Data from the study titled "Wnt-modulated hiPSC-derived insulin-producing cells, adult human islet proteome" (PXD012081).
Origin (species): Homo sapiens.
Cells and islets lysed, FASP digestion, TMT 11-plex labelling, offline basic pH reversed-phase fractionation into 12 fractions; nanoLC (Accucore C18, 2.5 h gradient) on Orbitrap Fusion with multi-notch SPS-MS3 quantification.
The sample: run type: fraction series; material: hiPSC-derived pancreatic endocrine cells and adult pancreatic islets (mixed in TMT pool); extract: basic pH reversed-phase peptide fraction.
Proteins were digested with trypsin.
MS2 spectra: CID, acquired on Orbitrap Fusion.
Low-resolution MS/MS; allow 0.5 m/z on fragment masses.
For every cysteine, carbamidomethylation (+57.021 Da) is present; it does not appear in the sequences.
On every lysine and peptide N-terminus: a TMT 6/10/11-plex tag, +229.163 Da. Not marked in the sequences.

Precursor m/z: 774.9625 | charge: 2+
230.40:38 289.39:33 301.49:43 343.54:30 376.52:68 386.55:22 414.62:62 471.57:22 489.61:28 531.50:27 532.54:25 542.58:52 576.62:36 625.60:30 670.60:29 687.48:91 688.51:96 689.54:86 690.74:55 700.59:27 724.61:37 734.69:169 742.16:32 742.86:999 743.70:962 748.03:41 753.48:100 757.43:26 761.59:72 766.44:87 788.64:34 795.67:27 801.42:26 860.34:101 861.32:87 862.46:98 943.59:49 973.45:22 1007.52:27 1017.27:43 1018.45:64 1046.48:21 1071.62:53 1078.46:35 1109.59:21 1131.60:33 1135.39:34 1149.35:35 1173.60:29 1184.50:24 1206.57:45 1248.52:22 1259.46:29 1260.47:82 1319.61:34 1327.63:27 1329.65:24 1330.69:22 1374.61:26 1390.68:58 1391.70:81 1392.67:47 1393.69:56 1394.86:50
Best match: AIQM[Oxidation]VANSLK
Match confidence: 0.99
Theoretical neutral mass: 1547.9111 Da; Precursor mass error: -0.4 ppm; Intensity explained: 11%; Backbone bonds with an ion: 7 of 9; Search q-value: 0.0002; Taxon: Homo sapiens; Neutral mass: 1547.910 Da; Residues the ladder does not order: M4-V5, A6-N7
Peak labels:
766.44  precursor-H2O(2+)
761.59  y5
376.52  y1
414.62  b2
542.58  b3
301.49  b1
576.62  y3
788.64  b5
489.61  y2
471.57  y2-H2O
386.55  a2